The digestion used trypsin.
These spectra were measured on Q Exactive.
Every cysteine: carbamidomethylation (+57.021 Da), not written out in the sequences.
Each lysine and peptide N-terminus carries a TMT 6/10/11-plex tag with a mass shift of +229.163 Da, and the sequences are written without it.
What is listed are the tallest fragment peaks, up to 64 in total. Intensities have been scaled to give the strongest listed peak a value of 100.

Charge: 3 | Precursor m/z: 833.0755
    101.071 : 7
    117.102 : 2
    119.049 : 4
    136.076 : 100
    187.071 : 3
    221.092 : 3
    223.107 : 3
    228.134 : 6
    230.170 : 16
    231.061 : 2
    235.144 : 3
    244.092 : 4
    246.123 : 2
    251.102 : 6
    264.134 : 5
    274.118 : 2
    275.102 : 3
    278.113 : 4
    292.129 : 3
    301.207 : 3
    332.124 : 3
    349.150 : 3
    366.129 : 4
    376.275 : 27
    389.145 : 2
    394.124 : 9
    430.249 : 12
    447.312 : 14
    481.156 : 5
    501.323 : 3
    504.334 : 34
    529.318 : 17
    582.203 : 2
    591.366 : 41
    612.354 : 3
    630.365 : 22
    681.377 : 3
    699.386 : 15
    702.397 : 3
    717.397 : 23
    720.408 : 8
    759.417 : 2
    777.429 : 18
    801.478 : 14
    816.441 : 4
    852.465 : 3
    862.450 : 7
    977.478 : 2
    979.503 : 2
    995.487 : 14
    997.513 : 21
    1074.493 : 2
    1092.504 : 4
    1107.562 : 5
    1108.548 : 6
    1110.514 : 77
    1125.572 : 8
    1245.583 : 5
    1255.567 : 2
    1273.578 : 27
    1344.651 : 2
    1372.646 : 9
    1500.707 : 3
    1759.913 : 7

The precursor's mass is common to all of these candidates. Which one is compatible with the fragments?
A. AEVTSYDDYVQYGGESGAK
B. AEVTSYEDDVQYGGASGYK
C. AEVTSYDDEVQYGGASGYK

A, AEVTSYDDYVQYGGESGAK. Per candidate, the matched b and y ions number 18 for A, 6 for B and 8 for C.

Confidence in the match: secure, 99%
Peak assignments: Q immonium = 101.071; Y immonium = 136.076; int GE = 187.071; int YG = 221.092; int SY-CO = 223.107; int VQ = 228.134; cleaved tag = 230.170; int DD = 231.061; int GGE = 244.092; int SY = 251.102; int QY-CO = 264.134; int YGG = 278.113; int QY = 292.129; b1 = 301.207; int QYG = 349.150; int SYD = 366.129; y1 = 376.275; int YDD = 394.124; b2 = 430.249; y2 = 447.312; int SYDD = 481.156; a3 = 501.323; y3 = 504.334; b3 = 529.318; y4 = 591.366; b4-H2O = 612.354; b4 = 630.365; b5-H2O = 699.386; y5-H2O = 702.397; b5 = 717.397; y5 = 720.408; y6-H2O = 759.417; y6 = 777.429; y7-H2O = 816.441; b6-H2O = 862.450; b7-H2O = 977.478; y8-H2O = 979.503; b7 = 995.487; y8 = 997.513; b8-H2O = 1092.504; y9-H2O = 1107.562; y9-NH3 = 1108.548; b8 = 1110.514; y9 = 1125.572; a9 = 1245.583; b9-H2O = 1255.567; b9 = 1273.578; a10 = 1344.651; b10 = 1372.646; b11 = 1500.707